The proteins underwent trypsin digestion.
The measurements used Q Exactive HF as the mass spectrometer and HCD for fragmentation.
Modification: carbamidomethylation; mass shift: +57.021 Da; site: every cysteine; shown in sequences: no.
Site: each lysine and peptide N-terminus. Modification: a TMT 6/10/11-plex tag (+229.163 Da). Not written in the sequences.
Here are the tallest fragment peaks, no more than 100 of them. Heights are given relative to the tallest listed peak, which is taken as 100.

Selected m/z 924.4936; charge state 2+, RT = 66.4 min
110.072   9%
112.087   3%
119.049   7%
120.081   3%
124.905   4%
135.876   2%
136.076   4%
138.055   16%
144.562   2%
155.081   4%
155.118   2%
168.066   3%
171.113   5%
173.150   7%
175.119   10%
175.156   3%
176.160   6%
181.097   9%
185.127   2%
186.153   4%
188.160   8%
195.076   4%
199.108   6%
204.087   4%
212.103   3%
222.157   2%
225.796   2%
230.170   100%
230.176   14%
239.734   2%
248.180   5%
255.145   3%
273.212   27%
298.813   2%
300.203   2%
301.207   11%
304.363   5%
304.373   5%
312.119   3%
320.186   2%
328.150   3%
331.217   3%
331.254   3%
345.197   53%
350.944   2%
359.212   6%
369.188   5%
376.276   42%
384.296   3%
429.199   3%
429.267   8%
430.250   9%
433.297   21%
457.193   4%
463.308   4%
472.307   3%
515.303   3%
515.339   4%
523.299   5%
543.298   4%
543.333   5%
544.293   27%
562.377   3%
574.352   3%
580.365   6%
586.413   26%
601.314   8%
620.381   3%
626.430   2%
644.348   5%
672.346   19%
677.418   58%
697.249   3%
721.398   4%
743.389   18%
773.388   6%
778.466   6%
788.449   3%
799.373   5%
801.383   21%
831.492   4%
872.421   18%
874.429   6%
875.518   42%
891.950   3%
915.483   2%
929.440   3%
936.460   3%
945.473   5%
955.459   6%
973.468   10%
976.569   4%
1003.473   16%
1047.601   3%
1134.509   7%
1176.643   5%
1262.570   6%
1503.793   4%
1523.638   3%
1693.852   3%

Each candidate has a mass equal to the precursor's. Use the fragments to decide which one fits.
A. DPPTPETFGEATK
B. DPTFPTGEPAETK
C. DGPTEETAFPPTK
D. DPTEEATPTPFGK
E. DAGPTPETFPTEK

The answer is D.

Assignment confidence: very high
Matched peaks: 230.170 [whole tag] | 677.418 [y4] | 345.197 [b1] | 376.276 [y1] | 875.518 [y6] | 801.383 [b5] | 433.297 [y2] | 672.346 [b4] | 872.421 [b6] | 743.389 [y12-H2O++] | 973.468 [b7] | 773.388 [a5] | 778.466 [y5] | 580.365 [y3] | 955.459 [b7-H2O] | 945.473 [a7] | 644.348 [y10-H2O++] | 1176.643 [y9] | 976.569 [y7] | 543.298 [b3] | 1503.793 [y12] | 457.193 [internal PTEE] | 1047.601 [y8] | 120.081 [imm(F)] | 328.150 [internal PTE] | 515.303 [a3] | 915.483 [precursor-H2O++]